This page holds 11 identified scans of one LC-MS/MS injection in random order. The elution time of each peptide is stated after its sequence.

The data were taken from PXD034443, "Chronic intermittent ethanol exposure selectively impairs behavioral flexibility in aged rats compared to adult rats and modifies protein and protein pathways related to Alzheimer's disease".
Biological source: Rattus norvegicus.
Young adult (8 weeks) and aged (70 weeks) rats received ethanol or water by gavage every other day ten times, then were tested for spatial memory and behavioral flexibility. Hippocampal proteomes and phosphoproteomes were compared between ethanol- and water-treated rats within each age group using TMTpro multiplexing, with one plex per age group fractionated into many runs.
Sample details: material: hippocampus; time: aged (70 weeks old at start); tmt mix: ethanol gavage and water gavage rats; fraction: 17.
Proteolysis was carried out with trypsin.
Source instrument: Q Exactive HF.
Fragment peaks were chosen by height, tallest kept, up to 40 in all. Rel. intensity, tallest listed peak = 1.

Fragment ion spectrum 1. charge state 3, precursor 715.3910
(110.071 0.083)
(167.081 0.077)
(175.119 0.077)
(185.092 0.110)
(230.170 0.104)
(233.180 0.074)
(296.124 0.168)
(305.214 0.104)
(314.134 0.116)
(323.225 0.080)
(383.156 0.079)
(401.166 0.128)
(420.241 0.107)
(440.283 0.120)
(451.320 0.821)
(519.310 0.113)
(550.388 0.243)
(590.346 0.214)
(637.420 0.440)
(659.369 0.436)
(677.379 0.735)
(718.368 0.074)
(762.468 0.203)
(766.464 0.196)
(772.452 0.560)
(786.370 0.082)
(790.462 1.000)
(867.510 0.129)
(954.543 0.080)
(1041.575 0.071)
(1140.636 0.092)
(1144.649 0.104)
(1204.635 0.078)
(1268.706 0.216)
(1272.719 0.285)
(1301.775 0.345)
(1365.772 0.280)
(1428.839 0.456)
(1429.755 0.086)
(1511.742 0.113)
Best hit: [+304.2071]-DVASIPSESSTESVK[+304.2071] (99%)
Ion assignments:
(110.071 0.083) "unknown"
(167.081 0.077) "internal PS-H2O"
(175.119 0.077) "unknown"
(185.092 0.110) "internal PS"
(230.170 0.104) "unknown"
(233.180 0.074) "unknown"
(296.124 0.168) "internal PSE-H2O"
(305.214 0.104) "cleaved tag"
(314.134 0.116) "internal PSE"
(323.225 0.080) "unknown"
(383.156 0.079) "unknown"
(401.166 0.128) "internal PSES"
(420.241 0.107) "b(1)"
(440.283 0.120) "unknown"
(451.320 0.821) "y(1)"
(519.310 0.113) "b(2)"
(550.388 0.243) "y(2)"
(590.346 0.214) "b(3)"
(637.420 0.440) "y(3)"
(659.369 0.436) "b(4)-H2O"
(677.379 0.735) "b(4)"
(718.368 0.074) "unknown"
(762.468 0.203) "a(5)"
(766.464 0.196) "y(4)"
(772.452 0.560) "b(5)-H2O"
(786.370 0.082) "unknown"
(790.462 1.000) "b(5)"
(867.510 0.129) "y(5)"
(954.543 0.080) "y(6)"
(1041.575 0.071) "y(7)"
(1140.636 0.092) "unknown"
(1144.649 0.104) "unknown"
(1204.635 0.078) "unknown"
(1268.706 0.216) "unknown"
(1272.719 0.285) "unknown"
(1301.775 0.345) "unknown"
(1365.772 0.280) "unknown"
(1428.839 0.456) "unknown"
(1429.755 0.086) "unknown"
(1511.742 0.113) "unknown"
Elution time: 55.2 minutes

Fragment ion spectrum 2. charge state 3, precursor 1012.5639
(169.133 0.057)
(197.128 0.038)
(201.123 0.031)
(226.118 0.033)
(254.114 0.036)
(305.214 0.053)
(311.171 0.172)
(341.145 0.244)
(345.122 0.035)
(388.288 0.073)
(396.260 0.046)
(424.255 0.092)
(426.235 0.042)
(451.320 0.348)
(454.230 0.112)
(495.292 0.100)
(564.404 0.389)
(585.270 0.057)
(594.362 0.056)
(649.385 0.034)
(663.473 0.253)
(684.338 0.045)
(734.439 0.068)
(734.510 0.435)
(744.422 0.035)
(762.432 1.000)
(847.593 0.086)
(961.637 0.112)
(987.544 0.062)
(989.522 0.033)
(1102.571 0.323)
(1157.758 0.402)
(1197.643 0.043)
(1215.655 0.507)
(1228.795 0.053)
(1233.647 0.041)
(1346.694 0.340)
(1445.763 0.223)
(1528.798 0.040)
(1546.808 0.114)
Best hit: [+42.0106]-ASEK[+304.2071]PQDLMVTC[+57.0215]TAPVNIAVIK[+304.2071] (99%)
Ion assignments:
(169.133 0.057) "internal PV-CO"
(197.128 0.038) "internal PV"
(201.123 0.031) "internal VT"
(226.118 0.033) "internal PQ"
(254.114 0.036) "unknown"
(305.214 0.053) "cleaved tag"
(311.171 0.172) "internal PVN"
(341.145 0.244) "internal PQD"
(345.122 0.035) "unknown"
(388.288 0.073) "unknown"
(396.260 0.046) "unknown"
(424.255 0.092) "internal PVNI"
(426.235 0.042) "unknown"
(451.320 0.348) "y(1)"
(454.230 0.112) "internal PQDL"
(495.292 0.100) "internal PVNIA"
(564.404 0.389) "y(2)"
(585.270 0.057) "internal PQDLM"
(594.362 0.056) "internal PVNIAV"
(649.385 0.034) "internal SEK[+304.2071]"
(663.473 0.253) "y(3)"
(684.338 0.045) "internal PQDLMV"
(734.439 0.068) "a(4)"
(734.510 0.435) "y(4)"
(744.422 0.035) "b(4)-H2O"
(762.432 1.000) "b(4)"
(847.593 0.086) "y(5)"
(961.637 0.112) "y(6)"
(987.544 0.062) "b(6)"
(989.522 0.033) "unknown"
(1102.571 0.323) "b(7)"
(1157.758 0.402) "y(8)"
(1197.643 0.043) "b(8)-H2O"
(1215.655 0.507) "b(8)"
(1228.795 0.053) "y(9)"
(1233.647 0.041) "unknown"
(1346.694 0.340) "b(9)"
(1445.763 0.223) "b(10)"
(1528.798 0.040) "b(11)-H2O"
(1546.808 0.114) "b(11)"
Elution time: 90.0 minutes

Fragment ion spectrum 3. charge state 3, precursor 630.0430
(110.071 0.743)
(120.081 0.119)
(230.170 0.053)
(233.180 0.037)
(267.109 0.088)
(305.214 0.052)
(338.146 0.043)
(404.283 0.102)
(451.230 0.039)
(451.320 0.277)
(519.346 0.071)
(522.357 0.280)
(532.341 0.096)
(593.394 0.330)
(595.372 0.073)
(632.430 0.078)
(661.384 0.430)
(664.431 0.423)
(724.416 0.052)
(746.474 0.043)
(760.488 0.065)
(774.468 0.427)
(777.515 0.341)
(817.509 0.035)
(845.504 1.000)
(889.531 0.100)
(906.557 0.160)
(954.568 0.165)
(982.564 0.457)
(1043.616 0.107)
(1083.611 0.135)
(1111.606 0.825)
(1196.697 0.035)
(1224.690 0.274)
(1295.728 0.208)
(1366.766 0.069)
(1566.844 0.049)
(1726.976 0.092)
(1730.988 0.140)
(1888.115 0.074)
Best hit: [+304.2071]-VQELAHELAAAK[+304.2071] (99%)
Ion assignments:
(110.071 0.743) "imm H"
(120.081 0.119) "unknown"
(230.170 0.053) "unknown"
(233.180 0.037) "unknown"
(267.109 0.088) "internal HE"
(305.214 0.052) "cleaved tag"
(338.146 0.043) "internal AHE"
(404.283 0.102) "b(1)"
(451.230 0.039) "internal ELAH"
(451.320 0.277) "y(1)"
(519.346 0.071) "unknown"
(522.357 0.280) "y(2)"
(532.341 0.096) "b(2)"
(593.394 0.330) "y(3)"
(595.372 0.073) "unknown"
(632.430 0.078) "unknown"
(661.384 0.430) "b(3)"
(664.431 0.423) "y(4)"
(724.416 0.052) "unknown"
(746.474 0.043) "a(4)"
(760.488 0.065) "y(5)-NH3"
(774.468 0.427) "b(4)"
(777.515 0.341) "y(5)"
(817.509 0.035) "a(5)"
(845.504 1.000) "b(5)"
(889.531 0.100) "y(6)-NH3"
(906.557 0.160) "y(6)"
(954.568 0.165) "a(6)"
(982.564 0.457) "b(6)"
(1043.616 0.107) "y(7)"
(1083.611 0.135) "a(7)"
(1111.606 0.825) "b(7)"
(1196.697 0.035) "a(8)"
(1224.690 0.274) "b(8)"
(1295.728 0.208) "b(9)"
(1366.766 0.069) "b(10)"
(1566.844 0.049) "unknown"
(1726.976 0.092) "unknown"
(1730.988 0.140) "unknown"
(1888.115 0.074) "prec"
Elution time: 70.8 minutes

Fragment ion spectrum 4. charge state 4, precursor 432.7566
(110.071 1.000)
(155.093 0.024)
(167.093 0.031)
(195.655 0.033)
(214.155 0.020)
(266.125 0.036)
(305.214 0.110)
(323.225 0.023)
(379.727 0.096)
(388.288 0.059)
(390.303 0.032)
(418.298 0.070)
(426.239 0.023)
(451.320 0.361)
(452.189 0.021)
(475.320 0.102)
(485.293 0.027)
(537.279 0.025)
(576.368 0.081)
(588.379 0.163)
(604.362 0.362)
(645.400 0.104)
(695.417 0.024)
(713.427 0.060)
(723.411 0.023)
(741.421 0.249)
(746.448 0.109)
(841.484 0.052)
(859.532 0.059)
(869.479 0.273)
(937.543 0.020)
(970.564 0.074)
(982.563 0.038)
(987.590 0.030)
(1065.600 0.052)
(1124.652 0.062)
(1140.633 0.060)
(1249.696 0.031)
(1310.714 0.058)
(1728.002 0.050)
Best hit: [+304.2071]-IGEHQLTGHK[+304.2071] (99%)
Ion assignments:
(110.071 1.000) "imm H"
(155.093 0.024) "unknown"
(167.093 0.031) "unknown"
(195.655 0.033) "unknown"
(214.155 0.020) "unknown"
(266.125 0.036) "internal HQ"
(305.214 0.110) "cleaved tag"
(323.225 0.023) "unknown"
(379.727 0.096) "unknown"
(388.288 0.059) "unknown"
(390.303 0.032) "a(1)"
(418.298 0.070) "b(1)"
(426.239 0.023) "b(5)-H2O++"
(451.320 0.361) "y(1)"
(452.189 0.021) "internal GEHQ"
(475.320 0.102) "b(2)"
(485.293 0.027) "y(6)-H2O++"
(537.279 0.025) "unknown"
(576.368 0.081) "a(3)"
(588.379 0.163) "y(2)"
(604.362 0.362) "b(3)"
(645.400 0.104) "y(3)"
(695.417 0.024) "unknown"
(713.427 0.060) "a(4)"
(723.411 0.023) "b(4)-H2O"
(741.421 0.249) "b(4)"
(746.448 0.109) "y(4)"
(841.484 0.052) "a(5)"
(859.532 0.059) "y(5)"
(869.479 0.273) "b(5)"
(937.543 0.020) "unknown"
(970.564 0.074) "y(6)-NH3"
(982.563 0.038) "b(6)"
(987.590 0.030) "y(6)"
(1065.600 0.052) "b(7)-H2O"
(1124.652 0.062) "y(7)"
(1140.633 0.060) "b(8)"
(1249.696 0.031) "unknown"
(1310.714 0.058) "y(9)"
(1728.002 0.050) "prec"
Elution time: 29.8 minutes

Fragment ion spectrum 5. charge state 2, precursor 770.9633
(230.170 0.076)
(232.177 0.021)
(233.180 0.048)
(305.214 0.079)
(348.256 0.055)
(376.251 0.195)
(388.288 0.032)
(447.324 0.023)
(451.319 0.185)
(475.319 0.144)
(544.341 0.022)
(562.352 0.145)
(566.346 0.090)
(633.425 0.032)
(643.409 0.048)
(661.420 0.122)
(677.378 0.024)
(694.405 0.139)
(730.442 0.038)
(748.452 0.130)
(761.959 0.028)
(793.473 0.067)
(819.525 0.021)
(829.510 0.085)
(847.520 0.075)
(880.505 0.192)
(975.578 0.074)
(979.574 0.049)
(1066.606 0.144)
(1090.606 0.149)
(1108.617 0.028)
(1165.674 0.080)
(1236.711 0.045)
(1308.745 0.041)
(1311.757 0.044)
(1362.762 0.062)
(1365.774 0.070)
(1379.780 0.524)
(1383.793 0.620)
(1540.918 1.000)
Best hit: [+304.2071]-AVSVSVQDK[+304.2071] (99%)
Ion assignments:
(230.170 0.076) "unknown"
(232.177 0.021) "unknown"
(233.180 0.048) "unknown"
(305.214 0.079) "cleaved tag"
(348.256 0.055) "a(1)"
(376.251 0.195) "b(1)"
(388.288 0.032) "unknown"
(447.324 0.023) "a(2)"
(451.319 0.185) "y(1)"
(475.319 0.144) "b(2)"
(544.341 0.022) "b(3)-H2O"
(562.352 0.145) "b(3)"
(566.346 0.090) "y(2)"
(633.425 0.032) "a(4)"
(643.409 0.048) "b(4)-H2O"
(661.420 0.122) "b(4)"
(677.378 0.024) "y(3)-NH3"
(694.405 0.139) "y(3)"
(730.442 0.038) "b(5)-H2O"
(748.452 0.130) "b(5)"
(761.959 0.028) "prec-H2O++"
(793.473 0.067) "y(4)"
(819.525 0.021) "a(6)"
(829.510 0.085) "b(6)-H2O"
(847.520 0.075) "b(6)"
(880.505 0.192) "y(5)"
(975.578 0.074) "b(7)"
(979.574 0.049) "y(6)"
(1066.606 0.144) "y(7)"
(1090.606 0.149) "b(8)"
(1108.617 0.028) "unknown"
(1165.674 0.080) "y(8)"
(1236.711 0.045) "unknown"
(1308.745 0.041) "unknown"
(1311.757 0.044) "unknown"
(1362.762 0.062) "unknown"
(1365.774 0.070) "unknown"
(1379.780 0.524) "unknown"
(1383.793 0.620) "unknown"
(1540.918 1.000) "prec"
Elution time: 47.8 minutes

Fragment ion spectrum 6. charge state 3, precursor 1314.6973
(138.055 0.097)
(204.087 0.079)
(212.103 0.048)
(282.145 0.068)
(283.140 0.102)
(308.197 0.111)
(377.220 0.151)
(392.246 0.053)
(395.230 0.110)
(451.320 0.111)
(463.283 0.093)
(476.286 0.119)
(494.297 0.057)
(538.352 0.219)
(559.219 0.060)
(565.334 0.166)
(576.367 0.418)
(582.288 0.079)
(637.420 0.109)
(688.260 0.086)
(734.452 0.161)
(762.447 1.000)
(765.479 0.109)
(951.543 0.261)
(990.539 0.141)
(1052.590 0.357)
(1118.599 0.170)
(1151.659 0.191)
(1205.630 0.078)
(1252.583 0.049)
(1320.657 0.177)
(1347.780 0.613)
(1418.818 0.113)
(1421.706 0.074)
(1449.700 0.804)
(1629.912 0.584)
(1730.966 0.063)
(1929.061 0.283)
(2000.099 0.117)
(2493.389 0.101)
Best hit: [+304.2071]-SALWPMQSDEPPLSVAPTTPNAPVVTGEQVSK[+304.2071] (99%)
Ion assignments:
(138.055 0.097) "unknown"
(204.087 0.079) "unknown"
(212.103 0.048) "internal PN"
(282.145 0.068) "unknown"
(283.140 0.102) "internal PNA"
(308.197 0.111) "internal PPL"
(377.220 0.151) "unknown"
(392.246 0.053) "b(1)"
(395.230 0.110) "internal PPLS"
(451.320 0.111) "y(1)"
(463.283 0.093) "b(2)"
(476.286 0.119) "unknown"
(494.297 0.057) "internal PPLSV"
(538.352 0.219) "y(2)"
(559.219 0.060) "internal PMQSD"
(565.334 0.166) "internal PPLSVA"
(576.367 0.418) "b(3)"
(582.288 0.079) "internal PTTPNA"
(637.420 0.109) "y(3)"
(688.260 0.086) "internal PMQSDE"
(734.452 0.161) "a(4)"
(762.447 1.000) "b(4)"
(765.479 0.109) "y(4)"
(951.543 0.261) "y(6)"
(990.539 0.141) "b(6)"
(1052.590 0.357) "y(7)"
(1118.599 0.170) "b(7)"
(1151.659 0.191) "y(8)"
(1205.630 0.078) "b(8)"
(1252.583 0.049) "unknown"
(1320.657 0.177) "b(9)"
(1347.780 0.613) "y(10)"
(1418.818 0.113) "y(11)"
(1421.706 0.074) "a(10)"
(1449.700 0.804) "b(10)"
(1629.912 0.584) "y(13)"
(1730.966 0.063) "y(14)"
(1929.061 0.283) "y(16)"
(2000.099 0.117) "y(17)"
(2493.389 0.101) "y(22)"
Elution time: 92.9 minutes

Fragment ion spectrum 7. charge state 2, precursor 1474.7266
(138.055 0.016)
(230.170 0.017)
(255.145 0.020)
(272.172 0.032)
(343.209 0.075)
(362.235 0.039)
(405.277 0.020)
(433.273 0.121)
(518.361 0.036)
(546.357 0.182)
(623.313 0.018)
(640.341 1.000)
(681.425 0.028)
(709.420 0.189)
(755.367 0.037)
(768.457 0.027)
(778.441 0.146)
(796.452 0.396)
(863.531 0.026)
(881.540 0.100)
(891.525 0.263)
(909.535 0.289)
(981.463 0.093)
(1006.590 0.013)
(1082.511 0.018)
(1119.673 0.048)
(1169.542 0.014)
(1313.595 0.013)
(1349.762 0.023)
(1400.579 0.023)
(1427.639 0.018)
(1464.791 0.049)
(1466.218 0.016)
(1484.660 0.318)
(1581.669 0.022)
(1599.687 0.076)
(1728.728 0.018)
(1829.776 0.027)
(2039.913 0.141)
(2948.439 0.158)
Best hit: [+304.2071]-GAIYSIPITEDGGGGSSTPEDPAEAPR (99%)
Ion assignments:
(138.055 0.016) "unknown"
(230.170 0.017) "unknown"
(255.145 0.020) "y(2)-NH3"
(272.172 0.032) "y(2)"
(343.209 0.075) "y(3)"
(362.235 0.039) "b(1)"
(405.277 0.020) "a(2)"
(433.273 0.121) "b(2)"
(518.361 0.036) "a(3)"
(546.357 0.182) "b(3)"
(623.313 0.018) "y(6)-NH3"
(640.341 1.000) "y(6)"
(681.425 0.028) "a(4)"
(709.420 0.189) "b(4)"
(755.367 0.037) "y(7)"
(768.457 0.027) "a(5)"
(778.441 0.146) "b(5)-H2O"
(796.452 0.396) "b(5)"
(863.531 0.026) "unknown"
(881.540 0.100) "a(6)"
(891.525 0.263) "b(6)-H2O"
(909.535 0.289) "b(6)"
(981.463 0.093) "y(9)"
(1006.590 0.013) "b(7)"
(1082.511 0.018) "y(10)"
(1119.673 0.048) "b(8)"
(1169.542 0.014) "y(11)"
(1313.595 0.013) "y(13)"
(1349.762 0.023) "b(10)"
(1400.579 0.023) "unknown"
(1427.639 0.018) "y(15)"
(1464.791 0.049) "b(11)"
(1466.218 0.016) "prec-NH3++"
(1484.660 0.318) "y(16)"
(1581.669 0.022) "y(17)-H2O"
(1599.687 0.076) "y(17)"
(1728.728 0.018) "y(18)"
(1829.776 0.027) "y(19)"
(2039.913 0.141) "y(21)"
(2948.439 0.158) "prec"
Elution time: 74.7 minutes

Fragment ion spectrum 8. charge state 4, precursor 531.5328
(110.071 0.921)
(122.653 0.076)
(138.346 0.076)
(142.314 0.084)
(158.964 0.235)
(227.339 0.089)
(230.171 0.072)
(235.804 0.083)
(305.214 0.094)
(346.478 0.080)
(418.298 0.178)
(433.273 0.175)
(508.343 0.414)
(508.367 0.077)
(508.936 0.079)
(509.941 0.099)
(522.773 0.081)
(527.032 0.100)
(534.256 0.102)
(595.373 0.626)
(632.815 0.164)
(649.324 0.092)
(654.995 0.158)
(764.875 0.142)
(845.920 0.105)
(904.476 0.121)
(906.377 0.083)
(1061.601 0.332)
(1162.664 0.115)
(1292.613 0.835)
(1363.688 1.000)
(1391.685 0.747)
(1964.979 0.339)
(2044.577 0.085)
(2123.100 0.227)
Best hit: [+304.2071]-QC[+57.0215]C[+57.0215]GTRPQVHSGK[+304.2071] (99%)
Ion assignments:
(110.071 0.921) "imm H"
(122.653 0.076) "unknown"
(138.346 0.076) "unknown"
(142.314 0.084) "unknown"
(158.964 0.235) "unknown"
(227.339 0.089) "unknown"
(230.171 0.072) "unknown"
(235.804 0.083) "unknown"
(305.214 0.094) "cleaved tag"
(346.478 0.080) "unknown"
(418.298 0.178) "unknown"
(433.273 0.175) "b(1)"
(508.343 0.414) "y(2)"
(508.367 0.077) "unknown"
(508.936 0.079) "unknown"
(509.941 0.099) "unknown"
(522.773 0.081) "unknown"
(527.032 0.100) "prec-H2O++++"
(534.256 0.102) "b(6)++"
(595.373 0.626) "y(3)"
(632.815 0.164) "unknown"
(649.324 0.092) "unknown"
(654.995 0.158) "unknown"
(764.875 0.142) "b(10)++"
(845.920 0.105) "y(12)++"
(904.476 0.121) "unknown"
(906.377 0.083) "unknown"
(1061.601 0.332) "unknown"
(1162.664 0.115) "unknown"
(1292.613 0.835) "b(8)"
(1363.688 1.000) "a(9)"
(1391.685 0.747) "b(9)"
(1964.979 0.339) "unknown"
(2044.577 0.085) "unknown"
(2123.100 0.227) "prec"
Elution time: 23.1 minutes

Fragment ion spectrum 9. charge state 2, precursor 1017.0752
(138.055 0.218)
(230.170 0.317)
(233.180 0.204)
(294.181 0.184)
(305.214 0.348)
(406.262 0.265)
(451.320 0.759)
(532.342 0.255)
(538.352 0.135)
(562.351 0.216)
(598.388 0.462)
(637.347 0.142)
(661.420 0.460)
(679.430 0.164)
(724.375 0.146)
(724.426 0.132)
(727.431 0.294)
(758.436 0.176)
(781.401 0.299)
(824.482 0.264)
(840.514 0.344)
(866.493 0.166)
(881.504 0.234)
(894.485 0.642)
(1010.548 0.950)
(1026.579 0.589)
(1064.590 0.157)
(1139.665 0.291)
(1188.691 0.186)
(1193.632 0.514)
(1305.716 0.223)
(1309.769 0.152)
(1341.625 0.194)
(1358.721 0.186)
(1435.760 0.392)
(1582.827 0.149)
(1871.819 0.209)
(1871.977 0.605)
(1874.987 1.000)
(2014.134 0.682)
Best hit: [+304.2071]-TSGSSGLLGELEFK[+304.2071] (99%)
Ion assignments:
(138.055 0.218) "unknown"
(230.170 0.317) "unknown"
(233.180 0.204) "unknown"
(294.181 0.184) "unknown"
(305.214 0.348) "cleaved tag"
(406.262 0.265) "b(1)"
(451.320 0.759) "y(1)"
(532.342 0.255) "unknown"
(538.352 0.135) "unknown"
(562.351 0.216) "unknown"
(598.388 0.462) "y(2)"
(637.347 0.142) "b(4)"
(661.420 0.460) "unknown"
(679.430 0.164) "unknown"
(724.375 0.146) "b(5)"
(724.426 0.132) "unknown"
(727.431 0.294) "y(3)"
(758.436 0.176) "unknown"
(781.401 0.299) "b(6)"
(824.482 0.264) "unknown"
(840.514 0.344) "y(4)"
(866.493 0.166) "a(7)"
(881.504 0.234) "unknown"
(894.485 0.642) "b(7)"
(1010.548 0.950) "unknown"
(1026.579 0.589) "y(6)"
(1064.590 0.157) "b(9)"
(1139.665 0.291) "y(7)"
(1188.691 0.186) "unknown"
(1193.632 0.514) "b(10)"
(1305.716 0.223) "unknown"
(1309.769 0.152) "y(9)"
(1341.625 0.194) "unknown"
(1358.721 0.186) "unknown"
(1435.760 0.392) "b(12)"
(1582.827 0.149) "b(13)"
(1871.819 0.209) "unknown"
(1871.977 0.605) "unknown"
(1874.987 1.000) "unknown"
(2014.134 0.682) "unknown"
Elution time: 84.8 minutes

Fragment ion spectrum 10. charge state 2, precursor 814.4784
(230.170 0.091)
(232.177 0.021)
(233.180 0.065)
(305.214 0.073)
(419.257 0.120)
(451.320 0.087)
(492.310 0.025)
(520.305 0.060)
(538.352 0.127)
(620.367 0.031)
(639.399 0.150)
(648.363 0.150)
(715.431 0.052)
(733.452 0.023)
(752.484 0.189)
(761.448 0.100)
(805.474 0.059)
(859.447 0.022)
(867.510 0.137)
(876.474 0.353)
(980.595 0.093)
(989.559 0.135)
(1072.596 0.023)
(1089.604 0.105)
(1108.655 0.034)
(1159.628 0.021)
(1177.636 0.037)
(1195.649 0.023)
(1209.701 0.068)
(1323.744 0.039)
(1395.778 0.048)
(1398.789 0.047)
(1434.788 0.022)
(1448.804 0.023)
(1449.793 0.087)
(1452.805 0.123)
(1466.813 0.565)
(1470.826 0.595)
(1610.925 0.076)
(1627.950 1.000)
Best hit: [+304.2071]-NTQLDLTSK[+304.2071] (99%)
Ion assignments:
(230.170 0.091) "unknown"
(232.177 0.021) "unknown"
(233.180 0.065) "unknown"
(305.214 0.073) "cleaved tag"
(419.257 0.120) "b(1)"
(451.320 0.087) "y(1)"
(492.310 0.025) "a(2)"
(520.305 0.060) "b(2)"
(538.352 0.127) "y(2)"
(620.367 0.031) "a(3)"
(639.399 0.150) "y(3)"
(648.363 0.150) "b(3)"
(715.431 0.052) "unknown"
(733.452 0.023) "a(4)"
(752.484 0.189) "y(4)"
(761.448 0.100) "b(4)"
(805.474 0.059) "prec-H2O++"
(859.447 0.022) "b(5)-NH3"
(867.510 0.137) "y(5)"
(876.474 0.353) "b(5)"
(980.595 0.093) "y(6)"
(989.559 0.135) "b(6)"
(1072.596 0.023) "b(7)-H2O"
(1089.604 0.105) "unknown"
(1108.655 0.034) "y(7)"
(1159.628 0.021) "b(8)-H2O"
(1177.636 0.037) "b(8)"
(1195.649 0.023) "unknown"
(1209.701 0.068) "y(8)"
(1323.744 0.039) "unknown"
(1395.778 0.048) "unknown"
(1398.789 0.047) "unknown"
(1434.788 0.022) "unknown"
(1448.804 0.023) "unknown"
(1449.793 0.087) "unknown"
(1452.805 0.123) "unknown"
(1466.813 0.565) "unknown"
(1470.826 0.595) "unknown"
(1610.925 0.076) "unknown"
(1627.950 1.000) "prec"
Elution time: 52.6 minutes

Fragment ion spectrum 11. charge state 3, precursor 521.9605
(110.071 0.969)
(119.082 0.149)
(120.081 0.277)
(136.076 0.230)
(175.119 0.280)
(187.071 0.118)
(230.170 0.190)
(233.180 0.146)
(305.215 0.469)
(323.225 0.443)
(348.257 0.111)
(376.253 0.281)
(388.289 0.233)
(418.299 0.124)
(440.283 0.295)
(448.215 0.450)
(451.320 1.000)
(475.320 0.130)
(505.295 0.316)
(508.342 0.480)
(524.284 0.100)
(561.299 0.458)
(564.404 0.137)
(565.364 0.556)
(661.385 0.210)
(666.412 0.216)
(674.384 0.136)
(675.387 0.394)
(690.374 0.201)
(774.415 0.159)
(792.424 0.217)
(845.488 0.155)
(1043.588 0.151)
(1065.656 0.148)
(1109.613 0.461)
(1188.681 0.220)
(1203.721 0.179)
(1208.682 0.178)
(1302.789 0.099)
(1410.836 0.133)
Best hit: [+304.2071]-AEQGTVLIGSER (99%)
Ion assignments:
(110.071 0.969) "unknown"
(119.082 0.149) "unknown"
(120.081 0.277) "unknown"
(136.076 0.230) "unknown"
(175.119 0.280) "y(1)"
(187.071 0.118) "unknown"
(230.170 0.190) "unknown"
(233.180 0.146) "unknown"
(305.215 0.469) "cleaved tag"
(323.225 0.443) "unknown"
(348.257 0.111) "a(1)"
(376.253 0.281) "b(1)"
(388.289 0.233) "unknown"
(418.299 0.124) "unknown"
(440.283 0.295) "unknown"
(448.215 0.450) "y(4)"
(451.320 1.000) "unknown"
(475.320 0.130) "unknown"
(505.295 0.316) "b(2)"
(508.342 0.480) "unknown"
(524.284 0.100) "unknown"
(561.299 0.458) "y(5)"
(564.404 0.137) "unknown"
(565.364 0.556) "unknown"
(661.385 0.210) "unknown"
(666.412 0.216) "unknown"
(674.384 0.136) "y(6)"
(675.387 0.394) "unknown"
(690.374 0.201) "b(4)"
(774.415 0.159) "unknown"
(792.424 0.217) "unknown"
(845.488 0.155) "unknown"
(1043.588 0.151) "unknown"
(1065.656 0.148) "unknown"
(1109.613 0.461) "unknown"
(1188.681 0.220) "unknown"
(1203.721 0.179) "unknown"
(1208.682 0.178) "unknown"
(1302.789 0.099) "unknown"
(1410.836 0.133) "unknown"
Elution time: 45.9 minutes